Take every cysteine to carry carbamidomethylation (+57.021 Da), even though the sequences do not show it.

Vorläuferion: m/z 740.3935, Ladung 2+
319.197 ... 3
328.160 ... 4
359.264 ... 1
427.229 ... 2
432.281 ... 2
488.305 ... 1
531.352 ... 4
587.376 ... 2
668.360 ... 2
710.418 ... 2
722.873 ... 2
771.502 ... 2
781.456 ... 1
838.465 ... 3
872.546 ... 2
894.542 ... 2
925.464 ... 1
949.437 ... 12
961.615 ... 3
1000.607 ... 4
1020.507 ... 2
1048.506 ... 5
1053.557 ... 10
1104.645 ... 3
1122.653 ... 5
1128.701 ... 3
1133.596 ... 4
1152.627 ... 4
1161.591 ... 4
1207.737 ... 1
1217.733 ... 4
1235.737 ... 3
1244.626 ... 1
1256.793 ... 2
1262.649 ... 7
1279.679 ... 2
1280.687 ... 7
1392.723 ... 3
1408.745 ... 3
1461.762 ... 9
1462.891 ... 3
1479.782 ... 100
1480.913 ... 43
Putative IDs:
* AQQVSQGLDVLTAK plus a sodium ion in place of a proton (+21.982 Da), site not determined, 90%
Labelled peaks: y3+ (319.197), b3+ (328.160), b4+ (427.229), y4+ (432.281), y5+ (531.352), y6+ (668.360), y8+ (838.465), b9+ (949.437), a10+ (1020.507), b10+ (1048.506), y10+ (1053.557), a11+ (1133.596), y11+ (1152.627), b11+ (1161.591), b12-H2O+ (1244.626), b12+ (1262.649), y12+ (1280.687), y13+ (1408.745), precursor+ (1479.782)

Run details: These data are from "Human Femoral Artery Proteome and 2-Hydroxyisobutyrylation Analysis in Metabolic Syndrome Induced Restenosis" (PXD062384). The sample originates from Homo sapiens. Proteins were cut into peptides with trypsin. Run on timsTOF Pro. Fragment m/z values are singly charged equivalents where a charge could be assigned, and as recorded otherwise.